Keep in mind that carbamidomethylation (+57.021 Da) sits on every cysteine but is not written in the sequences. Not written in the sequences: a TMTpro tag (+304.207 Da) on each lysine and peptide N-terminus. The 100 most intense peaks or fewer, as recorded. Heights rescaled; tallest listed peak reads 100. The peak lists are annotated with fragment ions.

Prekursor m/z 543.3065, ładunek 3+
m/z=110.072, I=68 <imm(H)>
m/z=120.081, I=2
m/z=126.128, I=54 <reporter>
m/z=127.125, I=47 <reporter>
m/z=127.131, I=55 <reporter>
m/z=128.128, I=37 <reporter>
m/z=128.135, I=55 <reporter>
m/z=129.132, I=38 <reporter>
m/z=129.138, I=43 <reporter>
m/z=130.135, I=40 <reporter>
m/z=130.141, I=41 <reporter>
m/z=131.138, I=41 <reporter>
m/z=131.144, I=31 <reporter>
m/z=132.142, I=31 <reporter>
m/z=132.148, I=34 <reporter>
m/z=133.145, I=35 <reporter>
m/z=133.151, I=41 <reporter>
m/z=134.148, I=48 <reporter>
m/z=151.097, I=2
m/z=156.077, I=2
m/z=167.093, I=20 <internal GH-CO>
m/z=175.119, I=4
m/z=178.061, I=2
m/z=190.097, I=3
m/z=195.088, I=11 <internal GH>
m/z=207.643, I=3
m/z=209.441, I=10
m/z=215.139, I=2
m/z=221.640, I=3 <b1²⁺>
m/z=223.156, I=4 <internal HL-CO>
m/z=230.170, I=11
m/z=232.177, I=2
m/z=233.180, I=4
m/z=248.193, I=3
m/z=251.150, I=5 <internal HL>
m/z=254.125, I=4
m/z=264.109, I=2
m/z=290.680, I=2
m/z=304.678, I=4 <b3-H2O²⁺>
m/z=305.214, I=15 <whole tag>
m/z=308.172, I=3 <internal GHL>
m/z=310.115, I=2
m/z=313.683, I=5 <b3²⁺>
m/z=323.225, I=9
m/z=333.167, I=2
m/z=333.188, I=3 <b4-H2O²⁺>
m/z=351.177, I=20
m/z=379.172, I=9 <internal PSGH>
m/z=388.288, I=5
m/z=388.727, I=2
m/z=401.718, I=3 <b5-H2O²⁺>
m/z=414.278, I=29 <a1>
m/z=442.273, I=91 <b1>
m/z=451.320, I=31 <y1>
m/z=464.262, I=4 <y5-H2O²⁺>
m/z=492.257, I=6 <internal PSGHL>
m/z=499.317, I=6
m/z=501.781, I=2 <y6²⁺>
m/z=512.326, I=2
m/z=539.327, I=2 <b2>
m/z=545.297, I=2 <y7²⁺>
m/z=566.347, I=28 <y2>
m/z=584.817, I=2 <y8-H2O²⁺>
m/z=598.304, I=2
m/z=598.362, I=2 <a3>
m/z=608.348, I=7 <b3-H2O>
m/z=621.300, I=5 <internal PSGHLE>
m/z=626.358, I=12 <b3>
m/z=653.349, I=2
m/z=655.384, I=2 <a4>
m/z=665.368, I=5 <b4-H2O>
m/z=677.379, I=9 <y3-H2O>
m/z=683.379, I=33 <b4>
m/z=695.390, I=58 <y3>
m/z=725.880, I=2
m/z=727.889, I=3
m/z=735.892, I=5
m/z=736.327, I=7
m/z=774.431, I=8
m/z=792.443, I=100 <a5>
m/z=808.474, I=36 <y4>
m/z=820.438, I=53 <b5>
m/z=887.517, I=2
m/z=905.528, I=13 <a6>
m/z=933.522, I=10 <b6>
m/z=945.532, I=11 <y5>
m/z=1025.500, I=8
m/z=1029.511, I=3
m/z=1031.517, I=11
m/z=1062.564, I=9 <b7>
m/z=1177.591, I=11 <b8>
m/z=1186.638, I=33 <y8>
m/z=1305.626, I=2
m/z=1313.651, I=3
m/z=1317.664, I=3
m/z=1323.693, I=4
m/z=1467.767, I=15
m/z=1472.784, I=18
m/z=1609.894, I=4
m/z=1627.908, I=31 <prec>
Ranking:
- HPSGHLEDK - secure, 99%
Formula: C59[13C]14H116N16[15N]4O21
Monoisotopic mass: 1626.8975 Da
Share of listed intensity explained: 88%
Organism: Python bivittatus
Measured neutral mass: 1626.898 Da
Stretches of unproven order: none

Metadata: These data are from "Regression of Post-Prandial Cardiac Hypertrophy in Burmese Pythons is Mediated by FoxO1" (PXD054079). The sample under study is from Python bivittatus. Sample conditions: material: heart ventricle tissue; mixed: pooled feeding timepoints (TMT multiplex). The proteins were cleaved with trypsin. Mass spectrometer: Q Exactive HF-X. Charge deconvolution was applied to those fragments whose charge was readable.